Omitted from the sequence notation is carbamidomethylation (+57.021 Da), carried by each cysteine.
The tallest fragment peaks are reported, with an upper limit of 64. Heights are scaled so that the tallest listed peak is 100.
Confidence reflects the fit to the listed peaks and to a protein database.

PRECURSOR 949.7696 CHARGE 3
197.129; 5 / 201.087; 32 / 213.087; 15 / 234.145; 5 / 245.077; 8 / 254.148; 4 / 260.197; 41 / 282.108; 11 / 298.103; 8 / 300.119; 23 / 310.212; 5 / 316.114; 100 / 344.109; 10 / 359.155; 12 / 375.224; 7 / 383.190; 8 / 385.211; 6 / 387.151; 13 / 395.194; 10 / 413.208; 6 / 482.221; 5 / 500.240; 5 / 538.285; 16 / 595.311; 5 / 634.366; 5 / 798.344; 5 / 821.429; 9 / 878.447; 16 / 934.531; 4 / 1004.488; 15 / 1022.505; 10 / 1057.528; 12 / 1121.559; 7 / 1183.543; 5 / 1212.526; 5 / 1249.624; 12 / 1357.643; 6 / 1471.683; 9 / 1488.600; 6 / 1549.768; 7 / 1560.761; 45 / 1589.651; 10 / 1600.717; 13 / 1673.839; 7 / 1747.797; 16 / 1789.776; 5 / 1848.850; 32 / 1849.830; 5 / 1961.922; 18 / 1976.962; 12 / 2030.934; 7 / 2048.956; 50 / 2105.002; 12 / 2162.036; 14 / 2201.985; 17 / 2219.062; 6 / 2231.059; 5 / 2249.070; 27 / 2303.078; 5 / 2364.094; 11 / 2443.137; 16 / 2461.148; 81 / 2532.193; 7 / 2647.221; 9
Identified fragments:
| m/z | ion |
|---|---|
| 316.114 | b3 |
| 2461.148 | y21 |
| 2048.956 | y17 |
| 260.197 | y2 |
| 201.087 | b2 |
| 1848.850 | y15 |
| 2249.070 | y19 |
| 300.119 | int(PDS) |
| 1961.922 | y16 |
| 1747.797 | y14 |
| 2443.137 | y21-H2O |
| 538.285 | y4 |
| 213.087 | int(PD) |
| 2162.036 | y18 |
| 1600.717 | y13 |
| 387.151 | b4 |
| 1057.528 | y8 |
| 359.155 | a4 |
| 2364.094 | y20 |
| 282.108 | int(PDS-H2O) |
| 1471.683 | y12 |
| 2647.221 | y23 |
| 245.077 | int(ED) |
| 298.103 | b3-H2O |
| 2532.193 | y22 |
| 375.224 | y3 |
| 2030.934 | y17-H2O |
| 1357.643 | y11 |
| 2231.059 | y19-H2O |
Assignment: AEDAPDSLSLTFENGQDRFSEYDLK
P(correct): 0.99
Mods: none
Monoisotopic mass: 2846.2883 Da
Precursor error: -0.5 ppm
Explained intensity: 67%
Backbone bonds with an ion: 17 of 24
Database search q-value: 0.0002
Observed mass: 2846.287 Da
Stretches of unproven order: A1-E2, G15-D17, R18-E21, L24-K25

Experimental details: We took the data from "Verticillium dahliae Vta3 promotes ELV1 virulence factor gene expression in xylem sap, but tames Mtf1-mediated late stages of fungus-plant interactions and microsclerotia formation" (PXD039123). Organism of origin: Verticillium dahliae JR2. Conditions of this sample: strain: JR2; material: mycelium; medium: potato dextrose medium; time: 5 days growth; extract: GFP-Trap pull-down eluate. The proteins were cleaved with trypsin. Measured on Q Exactive HF. Fragment peaks have been charge-reduced to 1+ wherever their charge could be determined.